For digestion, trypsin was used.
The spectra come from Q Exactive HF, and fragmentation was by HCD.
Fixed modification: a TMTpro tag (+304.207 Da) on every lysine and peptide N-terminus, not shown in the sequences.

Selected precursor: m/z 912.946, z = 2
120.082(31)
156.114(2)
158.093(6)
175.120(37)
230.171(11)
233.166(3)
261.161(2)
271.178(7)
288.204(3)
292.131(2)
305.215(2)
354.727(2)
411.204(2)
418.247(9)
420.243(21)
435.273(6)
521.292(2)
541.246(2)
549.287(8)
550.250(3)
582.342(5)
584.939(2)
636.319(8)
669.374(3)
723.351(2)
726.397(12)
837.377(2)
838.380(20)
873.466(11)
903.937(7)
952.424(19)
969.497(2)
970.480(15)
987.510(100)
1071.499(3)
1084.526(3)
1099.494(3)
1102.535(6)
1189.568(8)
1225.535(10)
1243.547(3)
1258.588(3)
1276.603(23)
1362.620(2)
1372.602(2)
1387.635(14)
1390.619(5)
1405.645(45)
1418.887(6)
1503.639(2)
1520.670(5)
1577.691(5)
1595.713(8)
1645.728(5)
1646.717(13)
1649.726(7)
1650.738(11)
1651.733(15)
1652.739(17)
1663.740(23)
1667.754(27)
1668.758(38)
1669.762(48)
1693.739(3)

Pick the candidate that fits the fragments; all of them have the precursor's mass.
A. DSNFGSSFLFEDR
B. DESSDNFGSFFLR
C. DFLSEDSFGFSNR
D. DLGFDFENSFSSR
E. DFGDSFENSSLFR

B, sequence DESSDNFGSFFLR.

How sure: confident, 99%
Peak annotations:
mz,ion
175.12,y1
288.20,y2
435.27,y3
582.34,y4
669.37,y5
726.40,y6
873.47,y7
987.51,y8
1102.54,y9
1189.57,y10
1276.60,y11
1405.65,y12
420.24,b1
549.29,b2
636.32,b3
723.35,b4
838.38,b5
952.42,b6
1099.49,b7
1243.55,b9
1390.62,b10
158.09,y1-NH3
271.18,y2-NH3
418.25,y3-NH3
969.50,y8-H2O
970.48,y8-NH3
1084.53,y9-H2O
1258.59,y11-H2O
1387.64,y12-H2O
1225.54,b9-H2O
1372.60,b10-H2O
1520.67,b11-NH3
521.29,a2
1071.50,a7
1362.62,a10
903.94,p-H2O 2+
233.17,int(FL-CO)
261.16,int(FL)
292.13,int(FGS)
120.08,F immonium
305.22,cleaved tag